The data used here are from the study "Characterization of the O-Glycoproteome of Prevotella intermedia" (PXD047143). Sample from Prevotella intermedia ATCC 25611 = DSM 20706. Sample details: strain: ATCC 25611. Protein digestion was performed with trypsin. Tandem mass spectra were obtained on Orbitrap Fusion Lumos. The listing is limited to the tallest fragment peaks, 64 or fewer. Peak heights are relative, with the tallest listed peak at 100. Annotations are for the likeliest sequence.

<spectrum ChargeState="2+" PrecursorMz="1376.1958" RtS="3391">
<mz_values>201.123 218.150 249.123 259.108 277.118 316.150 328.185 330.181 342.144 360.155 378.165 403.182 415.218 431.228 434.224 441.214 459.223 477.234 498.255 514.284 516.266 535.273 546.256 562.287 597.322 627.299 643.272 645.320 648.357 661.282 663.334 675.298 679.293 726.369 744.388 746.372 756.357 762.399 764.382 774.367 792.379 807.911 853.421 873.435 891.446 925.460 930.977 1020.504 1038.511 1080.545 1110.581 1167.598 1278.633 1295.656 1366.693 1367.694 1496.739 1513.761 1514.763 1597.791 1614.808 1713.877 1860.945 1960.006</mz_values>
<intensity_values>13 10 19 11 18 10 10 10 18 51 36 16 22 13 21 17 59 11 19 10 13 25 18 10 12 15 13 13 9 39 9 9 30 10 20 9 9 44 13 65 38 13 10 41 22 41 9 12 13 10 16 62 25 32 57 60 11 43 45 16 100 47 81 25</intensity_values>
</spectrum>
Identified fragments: 218.150 [y2]; 434.224 [y4]; 535.273 [y5]; 648.357 [y6]; 762.399 [y7]; 925.460 [y8]; 1110.581 [y9]; 1167.598 [y10]; 1295.656 [y11]; 1366.693 [y12]; 1513.761 [y13]; 1614.808 [y14]; 807.911 [y14^2]; 1713.877 [y15]; 1860.945 [y16]; 930.977 [y16^2]; 1960.006 [y17]; 277.118 [b2]; 378.165 [b3]; 477.234 [b4]; 679.293 [b6]; 792.379 [b7]; 891.446 [b8]; 1038.511 [b9]; 201.123 [y2-17]; 744.388 [y7-18]; 1278.633 [y11-17]; 1496.739 [y13-17]; 1597.791 [y14-17]; 259.108 [b2-18]; 360.155 [b3-18]; 459.223 [b4-18]; 546.256 [b5-18]; 661.282 [b6-18]; 774.367 [b7-18]; 873.435 [b8-18]; 1020.504 [b9-18]; 249.123 [a2]; 764.382 [a7]; 1367.694 [precursor-17^2]; 316.150 [int. SDL]; 328.185 [int. DLV]; 403.182 [int. TVSD]; 415.218 [int. VSDL]; 1514.763 [y13 isotope]
Suggested sequence: EFTVSDLVFVTFAQGK[Carbamidomethyl]YNLTSEAK (0.90)
Precursor mass error: -1.2 ppm | Explained intensity: 86% | Bonds covered: 19 of 23